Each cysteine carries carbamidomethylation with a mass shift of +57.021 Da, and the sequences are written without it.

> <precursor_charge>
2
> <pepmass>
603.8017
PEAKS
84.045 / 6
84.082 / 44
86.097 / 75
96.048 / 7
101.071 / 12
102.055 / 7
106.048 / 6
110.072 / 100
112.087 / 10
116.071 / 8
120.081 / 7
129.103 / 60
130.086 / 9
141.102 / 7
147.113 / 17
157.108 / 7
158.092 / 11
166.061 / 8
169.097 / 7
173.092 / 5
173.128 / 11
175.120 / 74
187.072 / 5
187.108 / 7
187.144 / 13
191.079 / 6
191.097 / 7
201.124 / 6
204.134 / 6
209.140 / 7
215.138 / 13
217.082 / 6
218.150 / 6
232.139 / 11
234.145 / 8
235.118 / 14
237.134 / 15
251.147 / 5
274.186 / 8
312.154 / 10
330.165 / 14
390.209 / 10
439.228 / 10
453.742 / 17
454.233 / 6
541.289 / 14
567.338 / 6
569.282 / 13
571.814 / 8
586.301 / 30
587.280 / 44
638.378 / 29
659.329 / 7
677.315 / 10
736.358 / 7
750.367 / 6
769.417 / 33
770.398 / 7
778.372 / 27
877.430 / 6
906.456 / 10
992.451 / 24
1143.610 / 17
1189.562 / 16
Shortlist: {"ITDVTATDASGR": "very strong, 99%"}
Modifications: none; Formula: C48H83N15O21; Mass error: +0.0 ppm; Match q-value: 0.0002; Protein match: L,D-transpeptidase LppS (lppS7, A0ABY3Z925); Observed mass: 1205.589 Da; Residues the ladder does not order: I1-T2, A6-D8, A9-S10
Assignments:
- y1, 175.120
- y2, 232.139
- y4, 390.209
- y7, 677.315
- y8, 778.372
- y9, 877.430
- y9^2, 439.228
- y10, 992.451
- b2, 215.138
- b3, 330.165
- y1-18, 157.108
- y1-17, 158.092
- b3-18, 312.154
- a2, 187.144
- imm(L/I), 86.097
- imm(R-17), 112.087

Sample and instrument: Species: Streptomyces rimosus subsp. rimosus. Sample details: material: cells. Enzyme: trypsin. Data were collected on Q Exactive HF. Fragments with a clear isotope pattern were recalculated as singly charged ions.